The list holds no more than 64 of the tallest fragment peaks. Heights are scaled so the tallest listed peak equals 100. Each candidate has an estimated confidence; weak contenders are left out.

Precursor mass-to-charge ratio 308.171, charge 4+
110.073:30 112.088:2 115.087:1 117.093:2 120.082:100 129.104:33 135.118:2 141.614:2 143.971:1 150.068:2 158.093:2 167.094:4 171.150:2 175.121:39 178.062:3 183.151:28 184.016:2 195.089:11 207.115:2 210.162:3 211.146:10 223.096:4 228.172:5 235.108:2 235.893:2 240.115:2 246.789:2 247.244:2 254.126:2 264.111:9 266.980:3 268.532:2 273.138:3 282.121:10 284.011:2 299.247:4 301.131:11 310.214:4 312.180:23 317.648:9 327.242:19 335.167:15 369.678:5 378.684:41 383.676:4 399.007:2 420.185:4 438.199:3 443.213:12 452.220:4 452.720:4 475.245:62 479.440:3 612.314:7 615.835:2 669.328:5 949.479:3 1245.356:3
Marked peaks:
ion	m/z
y1 +R	175.121
y2 +H	312.180
y3 +Y	475.245
y5 +GH	669.328
y5²⁺	335.167
y6²⁺ +S	378.684
y7²⁺ +F	452.220
b2 +KV	228.172
b3 +V	327.242
y1-NH3	158.093
y6-H2O²⁺	369.678
y7-H2O²⁺	443.213
b2-H2O	210.162
b2-NH3	211.146
b3-NH3	310.214
a3	299.247
internal-GH-CO	167.094
internal-GH	195.089
internal-FS-CO	207.115
internal-FS	235.108
internal-SGH-H2O	264.111
internal-HY-CO	273.138
internal-SGH	282.121
internal-HY	301.131
immonium H	110.073
immonium R-NH3	112.088
immonium F	120.082
y7²⁺ 13C	452.720
Assignment: KVVFSGHYHR
Certainty: 0.99
Mods: none; Elemental formula: C57H84N18O13; Monoisotopic mass: 1228.6465 Da; Share of listed intensity explained: 76%; Bonds covered: 7 of 9; Protein: Serine/threonine-protein phosphatase CPPED1 (CPPED1, Q9BRF8); Location: 241-250; Measured neutral mass: 1228.655 Da; Residues whose order the peaks leave open: K1-V2, G6-H7

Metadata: The sample material stems from Homo sapiens. Ions fragmented via HCD.